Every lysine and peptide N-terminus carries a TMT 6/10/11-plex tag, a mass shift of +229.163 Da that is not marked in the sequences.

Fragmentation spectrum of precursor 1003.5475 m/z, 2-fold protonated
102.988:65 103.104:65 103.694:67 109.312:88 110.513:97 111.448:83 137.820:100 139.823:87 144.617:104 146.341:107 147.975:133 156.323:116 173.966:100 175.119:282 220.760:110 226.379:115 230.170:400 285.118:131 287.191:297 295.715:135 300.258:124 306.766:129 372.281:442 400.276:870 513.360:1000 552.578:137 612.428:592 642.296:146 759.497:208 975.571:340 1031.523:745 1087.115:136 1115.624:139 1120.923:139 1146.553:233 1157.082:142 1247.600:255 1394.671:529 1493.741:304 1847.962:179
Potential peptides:
#1 GLLVFTDSAITNGNAQR - 0.99
Mods: only the fixed ones | Calculated monoisotopic mass: 2005.0795 Da | Error: +0.5 ppm | Intensity explained: 72% | Backbone bonds with an ion: 8 of 16 | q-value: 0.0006 | Precursor neutral mass: 2005.080 Da | Residues the ladder does not order: S8-Q16
Ion assignments:
* 175.119 = y1
* 230.170 = tag ion
* 287.191 = b1
* 372.281 = a2
* 400.276 = b2
* 513.360 = b3
* 612.428 = b4
* 642.296 = y6-NH3
* 759.497 = b5
* 975.571 = b7
* 1031.523 = y10
* 1115.624 = b9-H2O
* 1146.553 = y11
* 1247.600 = y12
* 1394.671 = y13
* 1493.741 = y14

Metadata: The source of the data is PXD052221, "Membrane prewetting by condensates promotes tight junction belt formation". Source organism: Canis lupus familiaris. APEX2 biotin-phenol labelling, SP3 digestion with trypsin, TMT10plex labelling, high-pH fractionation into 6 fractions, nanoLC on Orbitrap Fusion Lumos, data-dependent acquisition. Conditions of this sample: strain: MDCK-II. Peptides were generated by digestion with trypsin. For these measurements the instrument was Orbitrap Fusion Lumos.